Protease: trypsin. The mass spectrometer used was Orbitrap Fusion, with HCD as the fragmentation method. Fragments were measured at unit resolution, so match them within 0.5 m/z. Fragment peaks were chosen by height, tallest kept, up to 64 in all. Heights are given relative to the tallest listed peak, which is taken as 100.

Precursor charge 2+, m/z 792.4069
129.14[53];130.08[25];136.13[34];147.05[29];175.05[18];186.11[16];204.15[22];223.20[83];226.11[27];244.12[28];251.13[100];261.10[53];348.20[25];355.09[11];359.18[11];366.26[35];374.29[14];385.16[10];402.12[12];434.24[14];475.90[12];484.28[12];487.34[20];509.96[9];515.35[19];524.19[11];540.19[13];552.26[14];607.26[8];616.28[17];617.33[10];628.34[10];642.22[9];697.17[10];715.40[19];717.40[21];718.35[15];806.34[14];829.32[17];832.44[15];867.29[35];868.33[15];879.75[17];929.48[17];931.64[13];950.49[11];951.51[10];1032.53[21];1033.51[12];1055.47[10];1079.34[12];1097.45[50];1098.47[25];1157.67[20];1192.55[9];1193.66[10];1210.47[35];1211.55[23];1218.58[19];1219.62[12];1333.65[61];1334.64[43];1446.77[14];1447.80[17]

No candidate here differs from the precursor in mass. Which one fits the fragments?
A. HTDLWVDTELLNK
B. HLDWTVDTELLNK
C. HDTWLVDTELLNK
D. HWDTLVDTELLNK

HLDWTVDTELLNK, choice B.

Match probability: 99%
Fragment ions:
129.14,y1-H2O
147.05,y1
223.20,a2
244.12,y2-NH3
251.13,b2
261.10,y2
348.20,b3-H2O
359.18,y6++
366.26,b3
374.29,y3
434.24,b7++
487.34,y4
524.19,a4
552.26,b4
616.28,y5
717.40,y6
832.44,y7
867.29,b7
868.33,b7 isotope
950.49,b8-H2O
1032.53,y9
1033.51,y9 isotope
1097.45,b9
1098.47,b9 isotope
1192.55,b10-H2O
1210.47,b10
1211.55,b10 isotope
1218.58,y10
1219.62,y10 isotope
1333.65,y11
1334.64,y11 isotope
1446.77,y12